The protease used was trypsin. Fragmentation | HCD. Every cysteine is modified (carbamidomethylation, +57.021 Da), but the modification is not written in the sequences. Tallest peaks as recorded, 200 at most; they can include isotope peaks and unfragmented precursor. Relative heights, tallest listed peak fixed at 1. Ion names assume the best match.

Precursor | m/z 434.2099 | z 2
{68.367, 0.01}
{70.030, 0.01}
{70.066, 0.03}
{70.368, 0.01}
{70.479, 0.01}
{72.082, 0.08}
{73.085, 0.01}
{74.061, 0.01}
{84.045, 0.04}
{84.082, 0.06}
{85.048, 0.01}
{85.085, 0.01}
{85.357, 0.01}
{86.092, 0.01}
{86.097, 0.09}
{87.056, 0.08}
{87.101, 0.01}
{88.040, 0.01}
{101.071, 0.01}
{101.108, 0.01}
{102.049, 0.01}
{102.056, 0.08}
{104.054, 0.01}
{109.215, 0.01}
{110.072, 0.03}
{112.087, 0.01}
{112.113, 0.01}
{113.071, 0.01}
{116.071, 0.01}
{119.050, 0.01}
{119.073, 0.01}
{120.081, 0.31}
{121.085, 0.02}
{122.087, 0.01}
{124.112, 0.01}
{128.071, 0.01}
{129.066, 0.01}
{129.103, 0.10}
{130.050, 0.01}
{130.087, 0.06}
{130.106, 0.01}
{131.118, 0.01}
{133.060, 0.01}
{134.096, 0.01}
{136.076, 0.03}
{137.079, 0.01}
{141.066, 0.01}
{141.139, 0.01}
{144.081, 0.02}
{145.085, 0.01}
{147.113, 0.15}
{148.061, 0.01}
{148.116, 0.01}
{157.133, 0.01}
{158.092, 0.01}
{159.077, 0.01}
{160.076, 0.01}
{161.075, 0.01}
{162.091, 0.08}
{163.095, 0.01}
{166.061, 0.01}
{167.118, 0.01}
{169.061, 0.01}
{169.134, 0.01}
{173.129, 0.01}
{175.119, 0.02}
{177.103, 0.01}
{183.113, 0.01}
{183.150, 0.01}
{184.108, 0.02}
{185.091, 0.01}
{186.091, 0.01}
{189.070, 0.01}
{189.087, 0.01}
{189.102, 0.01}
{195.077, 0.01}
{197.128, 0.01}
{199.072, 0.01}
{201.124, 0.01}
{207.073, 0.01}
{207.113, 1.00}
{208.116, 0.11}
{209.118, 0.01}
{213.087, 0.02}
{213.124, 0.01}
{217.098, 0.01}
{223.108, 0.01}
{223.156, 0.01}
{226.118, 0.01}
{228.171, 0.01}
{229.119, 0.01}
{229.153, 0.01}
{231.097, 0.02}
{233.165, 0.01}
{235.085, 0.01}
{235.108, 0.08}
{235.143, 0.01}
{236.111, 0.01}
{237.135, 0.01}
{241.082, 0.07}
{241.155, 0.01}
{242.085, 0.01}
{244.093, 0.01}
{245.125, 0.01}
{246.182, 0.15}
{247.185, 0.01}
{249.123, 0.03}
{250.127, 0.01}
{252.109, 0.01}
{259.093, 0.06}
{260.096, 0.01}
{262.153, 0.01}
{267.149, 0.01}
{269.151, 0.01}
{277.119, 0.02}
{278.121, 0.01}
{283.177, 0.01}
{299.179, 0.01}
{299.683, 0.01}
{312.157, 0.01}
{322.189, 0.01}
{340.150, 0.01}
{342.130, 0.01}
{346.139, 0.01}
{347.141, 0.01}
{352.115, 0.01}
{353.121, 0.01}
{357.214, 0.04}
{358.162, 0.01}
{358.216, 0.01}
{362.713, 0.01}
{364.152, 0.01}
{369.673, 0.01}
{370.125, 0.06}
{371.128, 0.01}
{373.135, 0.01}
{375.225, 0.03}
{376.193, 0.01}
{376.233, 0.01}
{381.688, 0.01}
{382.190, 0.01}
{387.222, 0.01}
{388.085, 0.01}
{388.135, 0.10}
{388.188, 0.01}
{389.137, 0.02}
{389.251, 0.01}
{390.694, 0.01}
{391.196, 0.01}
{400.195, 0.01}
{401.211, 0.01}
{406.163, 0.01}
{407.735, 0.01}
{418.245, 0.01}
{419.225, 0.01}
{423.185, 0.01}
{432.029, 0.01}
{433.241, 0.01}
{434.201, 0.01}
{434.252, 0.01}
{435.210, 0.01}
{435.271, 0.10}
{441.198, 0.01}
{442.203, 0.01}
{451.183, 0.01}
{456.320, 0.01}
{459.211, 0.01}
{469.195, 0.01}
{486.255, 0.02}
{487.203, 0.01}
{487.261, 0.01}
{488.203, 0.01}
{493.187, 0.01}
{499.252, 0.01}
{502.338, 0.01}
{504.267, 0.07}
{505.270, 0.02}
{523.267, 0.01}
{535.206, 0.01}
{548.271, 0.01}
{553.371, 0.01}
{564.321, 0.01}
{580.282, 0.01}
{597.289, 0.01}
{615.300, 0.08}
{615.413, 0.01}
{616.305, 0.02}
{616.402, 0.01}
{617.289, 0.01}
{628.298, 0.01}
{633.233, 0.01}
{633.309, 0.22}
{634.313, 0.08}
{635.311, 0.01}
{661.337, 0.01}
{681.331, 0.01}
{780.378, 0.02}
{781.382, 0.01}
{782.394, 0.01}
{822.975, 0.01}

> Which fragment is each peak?
ion	m/z
a2	207.113
immonium F	120.081
y5	633.309
y2	246.182
y1	147.113
a2 13C	208.116
y1-18	129.103
int EEE	388.135
immonium E	102.056
immonium V	72.082
b2	235.108
y5-18	615.300
y5 13C	634.313
int EE-18	241.082
y4	504.267
y1-17	130.087
immonium K-17	84.082
int EE	259.093
int EEE-18	370.125
y3-18	357.214
immonium E-18	84.045
y3	375.225
int FE-28	249.123
immonium F 13C	121.085
int FE	277.119
y5-18 13C	616.305
y6	780.378
y4-18	486.255
int EE-28	231.097
int EEE 13C	389.137
y4 13C	505.270
y2 13C	247.185
y2-18	228.171
y6^2	390.694
y6 13C	781.382
int EV-28	201.124
y5 13C2	635.311
y6^2 13C	391.196
int EV	229.119
int EEE-18 13C	371.128
int FEEE	535.206
int FEE	406.163
int EE-18 13C	242.085
y1 13C	148.116
int EEEV	487.203
int EE 13C	260.096
int EEV	358.162
y3-18 13C	358.216
y4-18 13C	487.261
b3	364.152
b2 13C	236.111
int FE-28 13C	250.127
immonium K	101.108
y1-18 13C	130.106
int FE 13C	278.121
int EEEV 13C	488.203
a2 13C2	209.118
immonium K-17 13C	85.085
y6-18^2	381.688
b3-18	346.139
int EEV-18	340.150
immonium V 13C	73.085
b2-18	217.098
y2-17	229.153
immonium F 13C2	122.087
immonium E-18 13C	85.048

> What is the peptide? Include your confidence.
{"SFEEEVK": "99%"}
Probably co-isolated: GMTGFGSGR, 2+, precursor 435.20. Ions: y1 175.119, b2 189.070, b4 347.141, y4 376.193, y5 523.267, y6 580.282, y7 681.331